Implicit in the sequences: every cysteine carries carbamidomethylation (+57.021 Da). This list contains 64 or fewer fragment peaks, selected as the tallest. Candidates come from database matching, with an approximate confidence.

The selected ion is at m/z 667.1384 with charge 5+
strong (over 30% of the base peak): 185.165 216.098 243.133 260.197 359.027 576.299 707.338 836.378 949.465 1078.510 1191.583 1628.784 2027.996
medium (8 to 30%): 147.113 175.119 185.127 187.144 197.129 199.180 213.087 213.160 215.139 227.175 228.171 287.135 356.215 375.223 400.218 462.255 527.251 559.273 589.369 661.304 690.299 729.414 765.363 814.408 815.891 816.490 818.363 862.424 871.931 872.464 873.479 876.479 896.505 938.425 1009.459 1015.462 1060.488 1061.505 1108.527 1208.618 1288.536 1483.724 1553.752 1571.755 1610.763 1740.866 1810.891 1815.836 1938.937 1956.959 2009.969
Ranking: {"IVKPN(+0.98)GEKPDEFESGISQALLELEMNSDLK": 0.80}
Neutral mass: 3330.656 Da
What each peak is:
y6 707.338
y7 836.378
b15 1628.784
b19 2027.996
y8 949.465
y9 1078.510
y5 576.299
internal LE 243.133
y2 260.197
a2 185.165
y10 1191.583
internal SQ 216.098
b15-H2O 1610.763
internal LL 227.175
internal LL-CO 199.180
internal LE-CO 215.139
y4 462.255
internal SQA 287.135
b19-H2O 2009.969
y7-H2O 818.363
b2 213.160
b17-H2O 1810.891
y1 147.113
internal LLE 356.215
y5-NH3 559.273
b14 1571.755
y3 375.223
b18-H2O 1938.937
internal PN(+0.98) 213.087
b18 1956.959
b11 1208.618
internal ISQA 400.218
y9-H2O 1060.488
internal VK 228.171
internal AL 185.127
b16-H2O++ 862.424
b14-H2O 1553.752

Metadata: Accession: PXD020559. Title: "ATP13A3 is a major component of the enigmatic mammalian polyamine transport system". Organism of origin: Cricetulus griseus. Sample conditions: strain: CHO cells; material: cells; extract: membrane fraction. The proteins were cleaved with trypsin. Mass spectrometer used: Q Exactive HF. Fragment peaks have been charge-reduced to 1+ wherever their charge could be determined.